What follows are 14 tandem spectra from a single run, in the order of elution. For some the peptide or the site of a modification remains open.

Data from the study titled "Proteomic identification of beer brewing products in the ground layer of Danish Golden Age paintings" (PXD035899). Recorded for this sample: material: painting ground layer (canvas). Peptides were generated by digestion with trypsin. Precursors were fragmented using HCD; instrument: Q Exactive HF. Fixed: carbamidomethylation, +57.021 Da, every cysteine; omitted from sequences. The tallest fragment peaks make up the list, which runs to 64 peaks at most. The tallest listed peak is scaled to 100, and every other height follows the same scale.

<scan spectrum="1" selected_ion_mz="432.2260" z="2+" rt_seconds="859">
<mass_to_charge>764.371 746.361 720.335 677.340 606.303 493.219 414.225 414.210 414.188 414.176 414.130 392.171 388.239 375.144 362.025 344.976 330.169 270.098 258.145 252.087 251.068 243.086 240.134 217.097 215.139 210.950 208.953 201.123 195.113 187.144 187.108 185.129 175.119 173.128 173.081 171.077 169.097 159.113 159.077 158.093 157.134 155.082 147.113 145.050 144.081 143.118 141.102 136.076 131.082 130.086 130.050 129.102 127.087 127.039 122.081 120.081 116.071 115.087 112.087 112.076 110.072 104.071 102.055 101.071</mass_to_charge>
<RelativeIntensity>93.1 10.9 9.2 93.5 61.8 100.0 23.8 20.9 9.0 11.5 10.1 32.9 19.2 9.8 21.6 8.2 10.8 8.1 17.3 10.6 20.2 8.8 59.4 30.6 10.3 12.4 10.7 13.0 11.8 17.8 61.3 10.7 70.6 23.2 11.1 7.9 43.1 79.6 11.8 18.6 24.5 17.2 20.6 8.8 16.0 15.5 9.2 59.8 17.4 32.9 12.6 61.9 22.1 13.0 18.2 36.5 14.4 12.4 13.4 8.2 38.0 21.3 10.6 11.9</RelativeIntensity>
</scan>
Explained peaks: y_1 +R 175.119, y_3 +GC 392.171, y_4 +T 493.219, y_5 +L 606.303, y_6 +A 677.340, y_7 +S 764.371, b_2 +VS 187.108, b_3 +A 258.145, y_1-NH3 158.093, y_3-NH3 375.144, y_6-H2O++ 330.169, y_7-H2O 746.361, b_2-H2O 169.097, b_3-H2O 240.134, a_2 159.113, SA-CO internal 131.082, AL-CO internal 157.134, SA internal 159.077, AL internal 185.129, LT-CO internal 187.144, LT internal 215.139, immonium R-NH3 112.087
Peptide call: VSALTGCR
Conf.: 0.95
Competing matches: n/a
Modified residues: only the fixed ones
Precursor mass error: +5.0 ppm
Matched intensity: 53%
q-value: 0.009

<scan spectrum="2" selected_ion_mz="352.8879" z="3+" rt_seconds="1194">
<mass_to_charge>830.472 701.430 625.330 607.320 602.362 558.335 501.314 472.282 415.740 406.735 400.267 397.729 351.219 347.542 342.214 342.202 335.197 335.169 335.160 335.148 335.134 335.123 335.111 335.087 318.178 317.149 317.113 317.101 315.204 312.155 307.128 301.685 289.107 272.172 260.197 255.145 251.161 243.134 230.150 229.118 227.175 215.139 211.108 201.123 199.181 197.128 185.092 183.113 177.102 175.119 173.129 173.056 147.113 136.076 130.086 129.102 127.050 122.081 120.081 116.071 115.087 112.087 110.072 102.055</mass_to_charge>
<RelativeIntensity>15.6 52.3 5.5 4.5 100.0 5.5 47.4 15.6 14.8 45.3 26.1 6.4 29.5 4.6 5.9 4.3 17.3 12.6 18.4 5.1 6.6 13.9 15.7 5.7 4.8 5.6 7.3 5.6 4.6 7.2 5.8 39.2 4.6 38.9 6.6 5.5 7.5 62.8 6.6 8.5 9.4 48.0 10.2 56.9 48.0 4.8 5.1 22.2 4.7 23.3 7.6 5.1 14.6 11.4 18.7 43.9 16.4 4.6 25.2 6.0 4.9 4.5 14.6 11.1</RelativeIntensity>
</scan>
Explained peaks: y_1 +R 175.119, y_2 +P 272.172, y_3 +K 400.267, y_4 +T 501.314, y_4++ 251.161, y_5 +T 602.362, y_5++ 301.685, y_6 +V 701.430, y_6++ 351.219, y_7 +E 830.472, y_7++ 415.740, y_8++ +L 472.282, b_2 +LL 227.175, y_2-NH3 255.145, y_6-H2O++ 342.214, y_7-H2O++ 406.735, a_2 199.181, VT-CO internal 173.129, VT-H2O internal 183.113, VT internal 201.123, EV-H2O internal 211.108, LE-CO internal 215.139, EV internal 229.118, TK internal 230.150, LE internal 243.134, LEV internal 342.202, immonium E 102.055, immonium R-NH3 112.087
Peptide call: LLEVTTKPR
Conf.: 0.99
Competing matches: n/a
Modified residues: none
Precursor mass error: +7.5 ppm
Matched intensity: 68%
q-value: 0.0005

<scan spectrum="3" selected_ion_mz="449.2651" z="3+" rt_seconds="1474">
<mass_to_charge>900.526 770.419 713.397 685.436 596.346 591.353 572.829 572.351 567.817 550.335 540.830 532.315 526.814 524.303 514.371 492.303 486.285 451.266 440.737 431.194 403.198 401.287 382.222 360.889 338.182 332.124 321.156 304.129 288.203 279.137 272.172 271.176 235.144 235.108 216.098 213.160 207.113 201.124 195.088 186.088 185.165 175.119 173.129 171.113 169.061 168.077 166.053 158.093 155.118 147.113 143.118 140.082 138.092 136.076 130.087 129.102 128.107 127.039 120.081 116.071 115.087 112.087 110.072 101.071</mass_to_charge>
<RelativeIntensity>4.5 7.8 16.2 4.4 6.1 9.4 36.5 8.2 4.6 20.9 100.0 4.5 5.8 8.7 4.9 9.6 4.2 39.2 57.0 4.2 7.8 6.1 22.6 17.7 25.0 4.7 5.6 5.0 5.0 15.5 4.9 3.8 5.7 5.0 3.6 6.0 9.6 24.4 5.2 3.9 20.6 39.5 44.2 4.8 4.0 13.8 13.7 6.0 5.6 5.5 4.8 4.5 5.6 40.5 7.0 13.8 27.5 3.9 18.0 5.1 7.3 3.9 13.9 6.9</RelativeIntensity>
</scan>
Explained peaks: no ion series assigned
Peptide call: no confident match

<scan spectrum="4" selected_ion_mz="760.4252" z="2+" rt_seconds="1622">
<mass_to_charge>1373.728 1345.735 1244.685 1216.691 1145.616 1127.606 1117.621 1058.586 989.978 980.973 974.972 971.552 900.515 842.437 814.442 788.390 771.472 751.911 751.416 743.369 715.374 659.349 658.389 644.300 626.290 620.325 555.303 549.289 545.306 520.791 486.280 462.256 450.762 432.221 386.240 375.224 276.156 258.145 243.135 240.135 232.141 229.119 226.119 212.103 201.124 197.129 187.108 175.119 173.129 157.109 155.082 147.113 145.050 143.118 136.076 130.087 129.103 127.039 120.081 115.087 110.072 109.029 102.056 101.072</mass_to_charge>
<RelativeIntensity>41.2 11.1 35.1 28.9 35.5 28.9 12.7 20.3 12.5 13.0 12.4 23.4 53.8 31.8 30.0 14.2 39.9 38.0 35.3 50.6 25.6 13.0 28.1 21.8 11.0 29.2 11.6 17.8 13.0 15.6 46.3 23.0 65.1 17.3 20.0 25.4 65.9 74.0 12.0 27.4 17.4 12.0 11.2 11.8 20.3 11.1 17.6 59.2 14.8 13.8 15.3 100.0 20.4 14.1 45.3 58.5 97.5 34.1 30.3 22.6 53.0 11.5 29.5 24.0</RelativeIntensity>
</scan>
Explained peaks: no ion series assigned
Peptide call: no confident match

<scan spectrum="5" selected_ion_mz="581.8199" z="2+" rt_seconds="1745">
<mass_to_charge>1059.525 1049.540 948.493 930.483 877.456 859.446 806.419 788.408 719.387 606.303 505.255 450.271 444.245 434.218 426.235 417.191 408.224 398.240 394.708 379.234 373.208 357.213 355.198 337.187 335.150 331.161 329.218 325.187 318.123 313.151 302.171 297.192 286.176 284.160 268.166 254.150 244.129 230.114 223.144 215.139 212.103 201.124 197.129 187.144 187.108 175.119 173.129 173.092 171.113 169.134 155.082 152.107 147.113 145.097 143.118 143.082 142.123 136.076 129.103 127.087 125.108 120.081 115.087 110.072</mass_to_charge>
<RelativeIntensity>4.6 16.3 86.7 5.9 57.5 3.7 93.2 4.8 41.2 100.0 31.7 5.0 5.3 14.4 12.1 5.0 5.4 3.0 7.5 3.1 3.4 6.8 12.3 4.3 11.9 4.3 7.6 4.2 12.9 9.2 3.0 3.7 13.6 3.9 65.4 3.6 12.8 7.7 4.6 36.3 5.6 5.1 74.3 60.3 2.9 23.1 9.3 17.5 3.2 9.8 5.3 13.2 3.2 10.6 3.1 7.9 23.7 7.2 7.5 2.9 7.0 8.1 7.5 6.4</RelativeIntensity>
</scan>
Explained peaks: y_1 +R 175.119, y_2 +C 335.150, y_3 +V 434.218, y_4 +A 505.255, y_5 +T 606.303, y_6 +I 719.387, y_7 +S 806.419, y_8 +A 877.456, y_9 +A 948.493, y_10 +T 1049.540, b_2 +LT 215.139, b_3 +A 286.176, b_4 +A 357.213, b_5 +S 444.245, y_2-NH3 318.123, y_3-NH3 417.191, y_7-H2O 788.408, y_7-H2O++ 394.708, y_8-H2O 859.446, y_9-H2O 930.483, b_2-H2O 197.129, b_3-H2O 268.166, b_5-H2O 426.235, a_2 187.144, a_4 329.218, AA-CO internal 115.087, AA internal 143.082, AV-CO internal 143.118, TA-CO internal 145.097, TA-H2O internal 155.082, AV internal 171.113, TA internal 173.092, SI-CO internal 173.129, SI internal 201.124, AAS-H2O internal 212.103, AAS internal 230.114, TAA internal 244.129, SIT-H2O internal 284.160, SIT internal 302.171, TAAS internal 331.161, ASIT internal 373.208
Peptide call: LTAASITAVCR
Conf.: 0.99
Competing matches: n/a
Modified residues: only the fixed ones
Precursor mass error: +6.6 ppm
Matched intensity: 85%
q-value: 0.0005

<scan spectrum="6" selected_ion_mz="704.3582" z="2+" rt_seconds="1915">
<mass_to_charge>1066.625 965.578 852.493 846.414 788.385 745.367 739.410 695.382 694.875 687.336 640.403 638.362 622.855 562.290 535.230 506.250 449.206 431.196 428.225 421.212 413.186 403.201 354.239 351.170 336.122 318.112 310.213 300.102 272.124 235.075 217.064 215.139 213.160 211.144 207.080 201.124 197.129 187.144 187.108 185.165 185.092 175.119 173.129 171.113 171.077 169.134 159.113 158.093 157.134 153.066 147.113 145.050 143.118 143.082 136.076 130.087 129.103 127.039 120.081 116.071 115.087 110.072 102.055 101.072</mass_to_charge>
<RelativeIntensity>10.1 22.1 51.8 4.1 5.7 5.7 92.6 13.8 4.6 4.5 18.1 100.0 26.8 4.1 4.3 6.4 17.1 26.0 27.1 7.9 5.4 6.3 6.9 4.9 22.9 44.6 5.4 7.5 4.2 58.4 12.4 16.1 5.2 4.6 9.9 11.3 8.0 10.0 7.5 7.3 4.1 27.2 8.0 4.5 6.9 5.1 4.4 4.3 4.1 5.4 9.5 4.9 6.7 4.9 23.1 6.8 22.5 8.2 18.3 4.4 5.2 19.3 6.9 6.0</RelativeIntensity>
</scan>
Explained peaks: no ion series assigned
Peptide call: no confident match

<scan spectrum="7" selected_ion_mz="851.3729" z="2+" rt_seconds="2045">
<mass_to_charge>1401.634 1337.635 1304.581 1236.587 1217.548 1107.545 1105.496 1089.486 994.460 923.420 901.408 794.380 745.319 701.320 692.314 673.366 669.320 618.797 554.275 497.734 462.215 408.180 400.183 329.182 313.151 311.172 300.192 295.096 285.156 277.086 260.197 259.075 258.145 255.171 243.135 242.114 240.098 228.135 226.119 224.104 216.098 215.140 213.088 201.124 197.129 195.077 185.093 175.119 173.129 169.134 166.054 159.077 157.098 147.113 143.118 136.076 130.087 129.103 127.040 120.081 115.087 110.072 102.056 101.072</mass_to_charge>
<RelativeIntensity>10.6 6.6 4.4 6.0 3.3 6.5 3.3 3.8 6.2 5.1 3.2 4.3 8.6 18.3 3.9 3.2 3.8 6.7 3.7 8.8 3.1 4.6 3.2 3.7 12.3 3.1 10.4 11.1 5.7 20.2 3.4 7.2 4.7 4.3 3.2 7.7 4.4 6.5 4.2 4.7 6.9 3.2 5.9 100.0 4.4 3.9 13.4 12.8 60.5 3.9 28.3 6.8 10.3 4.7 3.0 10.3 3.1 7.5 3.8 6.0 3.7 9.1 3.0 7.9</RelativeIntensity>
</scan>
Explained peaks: no ion series assigned
Peptide call: not identified

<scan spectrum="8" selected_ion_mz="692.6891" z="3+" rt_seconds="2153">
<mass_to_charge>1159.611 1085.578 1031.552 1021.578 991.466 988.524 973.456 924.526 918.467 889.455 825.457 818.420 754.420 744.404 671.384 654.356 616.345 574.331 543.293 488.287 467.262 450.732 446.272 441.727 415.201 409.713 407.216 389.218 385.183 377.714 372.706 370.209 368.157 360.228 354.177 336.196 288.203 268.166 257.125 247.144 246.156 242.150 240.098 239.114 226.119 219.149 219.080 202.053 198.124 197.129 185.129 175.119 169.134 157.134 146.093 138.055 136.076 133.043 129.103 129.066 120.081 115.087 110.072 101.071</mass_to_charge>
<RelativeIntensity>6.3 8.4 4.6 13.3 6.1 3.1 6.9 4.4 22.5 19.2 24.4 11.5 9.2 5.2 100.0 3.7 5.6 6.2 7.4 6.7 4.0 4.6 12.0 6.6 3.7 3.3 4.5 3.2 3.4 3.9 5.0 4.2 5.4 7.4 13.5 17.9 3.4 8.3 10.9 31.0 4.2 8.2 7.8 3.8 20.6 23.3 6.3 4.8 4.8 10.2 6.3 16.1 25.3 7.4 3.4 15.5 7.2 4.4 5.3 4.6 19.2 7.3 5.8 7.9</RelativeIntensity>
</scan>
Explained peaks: y_1 +R 175.119, y_2 +A 246.156, y_4 +SL 446.272, y_5 +Q 574.331, y_6 +P 671.384, y_6++ 336.196, y_7 +M(ox) 818.420, y_7++ 409.713, y_8 +A 889.455, y_9 +V 988.524, y_10 +P 1085.578, y_10++ 543.293, b_2 +VF 247.144, b_3 +L 360.228, b_4 +Q 488.287, b_5 +Q 616.345, b_6 +Q 744.404, b_8 +CS 991.466, y_6-NH3 654.356, y_7-CH4SO 754.420, y_7-CH4SO++ 377.714, y_8-CH4SO 825.457, y_9-CH4SO 924.526, y_10-CH4SO 1021.578, b_8-H2O 973.456, a_2 219.149, LA-CO internal 157.134, PV-CO internal 169.134, LA internal 185.129, PV internal 197.129, PQ-CO internal 198.124, AM(ox) internal 219.080, PQ internal 226.119, LQ internal 242.150, QQ internal 257.125, PVA internal 268.166, LQQ internal 370.209, QQQ internal 385.183, FLQ internal 389.218, PVAM(ox) internal 415.201, immonium Q 101.071, immonium F 120.081, immonium C(cam) 133.043
Peptide call: VFLQQQCSPVAM(ox)PQSLAR
Conf.: 0.99
Competing matches: n/a
Modified residues: oxidation on M12
Precursor mass error: +7.8 ppm
Matched intensity: 78%
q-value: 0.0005

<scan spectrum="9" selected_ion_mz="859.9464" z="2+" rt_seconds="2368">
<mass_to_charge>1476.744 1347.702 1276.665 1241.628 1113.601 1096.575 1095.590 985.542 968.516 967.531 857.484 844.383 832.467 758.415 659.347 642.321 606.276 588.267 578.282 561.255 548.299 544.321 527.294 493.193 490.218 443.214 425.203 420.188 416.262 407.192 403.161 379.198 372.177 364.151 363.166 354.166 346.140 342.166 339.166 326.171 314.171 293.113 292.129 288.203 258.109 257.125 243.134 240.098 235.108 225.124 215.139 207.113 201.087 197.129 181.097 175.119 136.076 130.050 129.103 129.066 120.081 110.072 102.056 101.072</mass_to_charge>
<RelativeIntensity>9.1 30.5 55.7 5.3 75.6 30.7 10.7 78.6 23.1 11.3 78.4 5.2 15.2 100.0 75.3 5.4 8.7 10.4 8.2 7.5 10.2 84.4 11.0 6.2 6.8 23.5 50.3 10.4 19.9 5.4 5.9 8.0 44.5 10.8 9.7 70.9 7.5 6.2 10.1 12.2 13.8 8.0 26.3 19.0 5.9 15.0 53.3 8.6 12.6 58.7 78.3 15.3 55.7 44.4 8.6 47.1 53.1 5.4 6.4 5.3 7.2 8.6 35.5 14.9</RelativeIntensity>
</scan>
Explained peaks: y_1 +R 175.119, y_2 +L 288.203, y_3 +Q 416.262, y_4 +Q 544.321, y_5 +D 659.347, y_6 +V 758.415, y_7 +V 857.484, y_8 +Q 985.542, y_9 +Q 1113.601, y_10 +Y 1276.665, y_11 +A 1347.702, y_12 +E 1476.744, b_2 +EL 243.134, b_3 +E 372.177, b_4 +A 443.214, b_5 +Y 606.276, y_4-NH3 527.294, y_5-NH3 642.321, y_8-H2O 967.531, y_8-NH3 968.516, y_9-H2O 1095.590, y_9-NH3 1096.575, y_9-H2O++ 548.299, b_2-H2O 225.124, b_3-H2O 354.166, b_4-H2O 425.203, b_5-H2O 588.267, b_7-H2O 844.383, a_1 102.056, a_2 215.139, a_5 578.282, EA internal 201.087, AY-CO internal 207.113, AY internal 235.108, QQ internal 257.125, YQ internal 292.129, LEA internal 314.171, EAY-H2O internal 346.140, AYQ internal 363.166, EAY internal 364.151, YQQ internal 420.188, immonium Q 101.072, immonium Y 136.076
Peptide call: ELEAYQQVVDQQLR
Conf.: 0.99
Competing matches: n/a
Modified residues: none
Precursor mass error: +8.6 ppm
Matched intensity: 88%
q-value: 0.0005

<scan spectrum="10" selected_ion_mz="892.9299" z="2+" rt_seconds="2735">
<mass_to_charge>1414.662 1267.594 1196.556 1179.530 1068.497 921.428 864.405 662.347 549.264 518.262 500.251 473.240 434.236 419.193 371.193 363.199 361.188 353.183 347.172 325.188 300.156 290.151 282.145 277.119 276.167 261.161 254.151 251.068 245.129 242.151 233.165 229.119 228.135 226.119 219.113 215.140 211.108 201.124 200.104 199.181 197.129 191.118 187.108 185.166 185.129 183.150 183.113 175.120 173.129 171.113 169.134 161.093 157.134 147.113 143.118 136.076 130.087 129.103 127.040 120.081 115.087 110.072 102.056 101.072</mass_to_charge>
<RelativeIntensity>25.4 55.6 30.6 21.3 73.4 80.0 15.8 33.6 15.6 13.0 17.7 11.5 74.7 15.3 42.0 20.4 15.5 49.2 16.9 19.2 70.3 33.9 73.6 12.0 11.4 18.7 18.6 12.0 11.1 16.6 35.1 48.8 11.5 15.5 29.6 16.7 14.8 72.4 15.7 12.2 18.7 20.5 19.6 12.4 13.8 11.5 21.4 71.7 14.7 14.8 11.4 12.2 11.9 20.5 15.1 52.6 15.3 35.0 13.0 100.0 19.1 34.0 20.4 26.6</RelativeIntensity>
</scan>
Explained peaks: y_1 +R 175.120, y_2 +T 276.167, y_11 1196.556, y_12 +A 1267.594, y_13 +F 1414.662, b_2 +EV 229.119, b_3 +A 300.156, b_4 +A 371.193, b_5 +F 518.262, y_11-NH3 1179.530, b_2-H2O 211.108, b_3-H2O 282.145, b_4-H2O 353.183, b_5-H2O 500.251, a_1 102.056, a_2 201.124, VA-CO internal 143.118, VA internal 171.113, AF-CO internal 191.118, QA internal 200.104, AF internal 219.113, VAA internal 242.151, AAF internal 290.151, AAFA internal 361.188, immonium Q 101.072, immonium F 120.081
Peptide call: EVAAFASFGSDLDQATR
Conf.: 0.90
Competing matches: n/a
Modified residues: none
Precursor mass error: +4.2 ppm
Matched intensity: 51%
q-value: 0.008

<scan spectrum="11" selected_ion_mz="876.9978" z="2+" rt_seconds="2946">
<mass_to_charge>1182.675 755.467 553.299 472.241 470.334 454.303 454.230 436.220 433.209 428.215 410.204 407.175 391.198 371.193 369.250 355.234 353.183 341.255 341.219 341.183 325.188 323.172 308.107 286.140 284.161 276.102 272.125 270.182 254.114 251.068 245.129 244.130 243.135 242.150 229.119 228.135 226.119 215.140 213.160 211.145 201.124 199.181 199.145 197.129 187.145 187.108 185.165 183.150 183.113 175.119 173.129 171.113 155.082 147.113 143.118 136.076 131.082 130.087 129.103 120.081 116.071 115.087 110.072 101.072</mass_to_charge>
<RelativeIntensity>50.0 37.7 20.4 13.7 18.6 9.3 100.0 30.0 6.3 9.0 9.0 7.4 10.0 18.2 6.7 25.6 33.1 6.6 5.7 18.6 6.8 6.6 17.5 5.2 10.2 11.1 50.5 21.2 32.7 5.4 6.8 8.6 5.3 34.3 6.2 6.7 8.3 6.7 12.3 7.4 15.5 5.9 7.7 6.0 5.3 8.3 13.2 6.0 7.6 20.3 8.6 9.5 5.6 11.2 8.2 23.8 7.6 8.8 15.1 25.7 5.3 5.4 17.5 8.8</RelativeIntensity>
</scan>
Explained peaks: y_1 +K 147.113, y_4 +PLL 470.334, y_7 +PST 755.467, y_12 1182.675, b_3 +(ac)-AGT 272.125, b_4 +V 371.193, b_5 +T 472.241, y_1-H2O 129.103, y_1-NH3 130.087, b_3-H2O 254.114, b_4-H2O 353.183, b_5-H2O 454.230, b_6-H2O 553.299, a_3 244.130, PG internal 155.082, TV-CO internal 173.129, TV-H2O internal 183.113, PL-CO internal 183.150, SV internal 187.108, VP internal 197.129, TV internal 201.124, PL internal 211.145, SVP internal 284.161, PST internal 286.140, VPGS internal 341.183, PGSSV internal 428.215
Peptide call: (ac)-AGTVTVPGSSVPSTPLLK
Conf.: 0.90
Competing matches: n/a
Modified residues: acetylation on the N-terminus
Precursor mass error: +8.1 ppm
Matched intensity: 55%
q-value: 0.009

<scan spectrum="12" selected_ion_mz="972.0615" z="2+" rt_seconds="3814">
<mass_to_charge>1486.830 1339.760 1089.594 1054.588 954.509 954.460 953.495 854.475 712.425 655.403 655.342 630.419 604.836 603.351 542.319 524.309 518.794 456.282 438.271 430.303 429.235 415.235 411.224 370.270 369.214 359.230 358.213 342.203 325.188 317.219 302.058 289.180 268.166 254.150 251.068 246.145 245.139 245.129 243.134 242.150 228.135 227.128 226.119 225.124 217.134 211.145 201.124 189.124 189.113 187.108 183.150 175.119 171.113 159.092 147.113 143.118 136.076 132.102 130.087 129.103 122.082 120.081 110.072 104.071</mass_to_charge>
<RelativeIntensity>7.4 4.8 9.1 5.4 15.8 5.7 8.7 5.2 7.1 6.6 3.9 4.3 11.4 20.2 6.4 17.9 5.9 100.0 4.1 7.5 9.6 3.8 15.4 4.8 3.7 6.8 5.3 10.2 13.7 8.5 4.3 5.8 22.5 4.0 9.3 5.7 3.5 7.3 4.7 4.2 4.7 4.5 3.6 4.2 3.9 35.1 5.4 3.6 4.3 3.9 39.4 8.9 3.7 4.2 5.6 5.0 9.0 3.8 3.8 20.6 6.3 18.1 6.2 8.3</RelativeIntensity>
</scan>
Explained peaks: no ion series assigned
Peptide call: no peptide assigned

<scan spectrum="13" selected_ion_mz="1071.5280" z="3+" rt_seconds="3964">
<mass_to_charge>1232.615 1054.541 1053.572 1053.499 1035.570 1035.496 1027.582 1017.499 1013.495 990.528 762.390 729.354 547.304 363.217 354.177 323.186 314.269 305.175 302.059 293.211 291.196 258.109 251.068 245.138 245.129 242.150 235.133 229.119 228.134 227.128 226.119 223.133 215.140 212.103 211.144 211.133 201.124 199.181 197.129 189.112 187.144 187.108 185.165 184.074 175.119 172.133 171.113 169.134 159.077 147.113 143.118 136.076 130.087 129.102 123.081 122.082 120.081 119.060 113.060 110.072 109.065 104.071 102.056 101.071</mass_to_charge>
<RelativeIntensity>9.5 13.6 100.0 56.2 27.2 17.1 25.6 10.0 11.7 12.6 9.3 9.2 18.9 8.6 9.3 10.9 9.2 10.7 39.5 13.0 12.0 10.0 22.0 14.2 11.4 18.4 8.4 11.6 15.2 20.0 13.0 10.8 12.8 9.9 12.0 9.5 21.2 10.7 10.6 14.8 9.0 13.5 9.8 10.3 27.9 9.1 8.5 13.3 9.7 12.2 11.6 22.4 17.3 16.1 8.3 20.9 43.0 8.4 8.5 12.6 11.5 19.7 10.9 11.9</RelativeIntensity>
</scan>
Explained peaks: no ion series assigned
Peptide call: not identified

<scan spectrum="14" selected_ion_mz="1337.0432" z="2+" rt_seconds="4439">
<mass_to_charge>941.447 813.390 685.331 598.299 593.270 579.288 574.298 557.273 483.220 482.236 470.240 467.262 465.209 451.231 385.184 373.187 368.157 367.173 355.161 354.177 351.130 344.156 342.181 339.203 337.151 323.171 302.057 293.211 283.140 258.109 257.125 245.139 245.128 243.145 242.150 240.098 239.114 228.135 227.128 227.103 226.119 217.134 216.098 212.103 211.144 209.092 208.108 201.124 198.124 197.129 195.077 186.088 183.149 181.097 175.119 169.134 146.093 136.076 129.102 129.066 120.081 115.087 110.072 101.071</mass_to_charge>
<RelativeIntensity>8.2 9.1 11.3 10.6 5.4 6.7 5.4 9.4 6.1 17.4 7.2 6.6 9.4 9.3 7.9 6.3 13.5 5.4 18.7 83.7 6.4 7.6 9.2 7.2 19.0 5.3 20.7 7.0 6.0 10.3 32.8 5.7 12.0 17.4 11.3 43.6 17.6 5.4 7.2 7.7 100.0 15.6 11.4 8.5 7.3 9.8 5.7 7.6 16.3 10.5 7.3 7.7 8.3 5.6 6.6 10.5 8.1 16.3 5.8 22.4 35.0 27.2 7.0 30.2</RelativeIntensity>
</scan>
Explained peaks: no ion series assigned
Peptide call: no reliable match